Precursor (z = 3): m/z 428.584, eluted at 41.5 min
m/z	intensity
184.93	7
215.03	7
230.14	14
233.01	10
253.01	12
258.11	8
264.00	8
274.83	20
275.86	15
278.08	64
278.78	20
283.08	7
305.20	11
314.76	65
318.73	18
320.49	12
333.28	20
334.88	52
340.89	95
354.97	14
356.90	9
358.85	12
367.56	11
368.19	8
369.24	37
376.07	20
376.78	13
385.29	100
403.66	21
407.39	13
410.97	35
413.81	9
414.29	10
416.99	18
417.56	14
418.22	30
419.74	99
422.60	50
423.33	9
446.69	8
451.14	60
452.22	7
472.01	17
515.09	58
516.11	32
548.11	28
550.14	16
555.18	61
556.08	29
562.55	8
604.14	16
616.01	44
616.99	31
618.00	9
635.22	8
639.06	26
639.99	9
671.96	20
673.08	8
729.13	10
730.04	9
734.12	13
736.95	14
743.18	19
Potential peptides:
1. [+304.2071]-LHITPNER | 0.80
Measured neutral mass: 1282.730 Da
What each peak is: 258.11 [y4²⁺], 278.08 [b2²⁺], 334.88 [b3²⁺], 385.29 [b4²⁺], 418.22 [b1 or y3], 422.60 [parent-H2O³⁺], 515.09 [y4], 555.18 [b2 or b7²⁺], 616.01 [y5], 729.13 [y6]

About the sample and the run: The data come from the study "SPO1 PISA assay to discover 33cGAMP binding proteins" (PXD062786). This sample is of Bacillus phage SPO1 origin. Experimental condition: material: phage-infected cell lysate; extract: soluble protein after heat treatment (PISA); multiplexed conditions: buffer control, 3′3′-cGAMP 200 µM, 3′3′-cGG 200 µM; heat gradient 48–58 °C. The proteins had been digested by trypsin. Fragmentation by CID; spectra measured on Orbitrap Eclipse. The fragment scans are low resolution (about ±0.5 m/z).